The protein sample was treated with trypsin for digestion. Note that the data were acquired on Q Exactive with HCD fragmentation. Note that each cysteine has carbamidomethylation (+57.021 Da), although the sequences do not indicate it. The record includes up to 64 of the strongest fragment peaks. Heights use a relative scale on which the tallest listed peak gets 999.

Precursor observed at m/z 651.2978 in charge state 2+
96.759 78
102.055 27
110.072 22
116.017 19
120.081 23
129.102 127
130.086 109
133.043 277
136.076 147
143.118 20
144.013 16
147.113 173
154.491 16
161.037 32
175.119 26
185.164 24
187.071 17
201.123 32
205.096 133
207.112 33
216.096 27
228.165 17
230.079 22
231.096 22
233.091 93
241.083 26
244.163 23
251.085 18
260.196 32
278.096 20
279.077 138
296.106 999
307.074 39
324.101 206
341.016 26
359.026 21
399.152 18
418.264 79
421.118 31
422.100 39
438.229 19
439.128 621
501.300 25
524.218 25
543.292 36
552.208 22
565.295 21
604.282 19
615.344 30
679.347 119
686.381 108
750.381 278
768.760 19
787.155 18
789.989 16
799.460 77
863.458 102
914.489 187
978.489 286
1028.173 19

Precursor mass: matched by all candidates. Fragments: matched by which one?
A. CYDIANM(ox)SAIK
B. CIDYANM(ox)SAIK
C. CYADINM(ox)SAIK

It's A: CYDIANM(ox)SAIK. Matching b and y ions: 11 for A, 7 for B and 7 for C.

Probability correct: 99%
Fragment annotation: 296.106: a2, 439.128: b3, 978.489: y9, 750.381: y7, 133.043: a1, 324.101: b2, 914.489: y9-CH4SO, 147.113: y1, 136.076: Imm-Y, 129.102: y1-H2O, 679.347: y6, 130.086: y1-NH3, 686.381: y7-CH4SO, 863.458: y8, 418.264: y4, 799.460: y8-CH4SO, 260.196: y2, 421.118: b3-H2O, 615.344: y6-CH4SO, 524.218: a4, 501.300: y5-CH4SO, 552.208: b4, 565.295: y5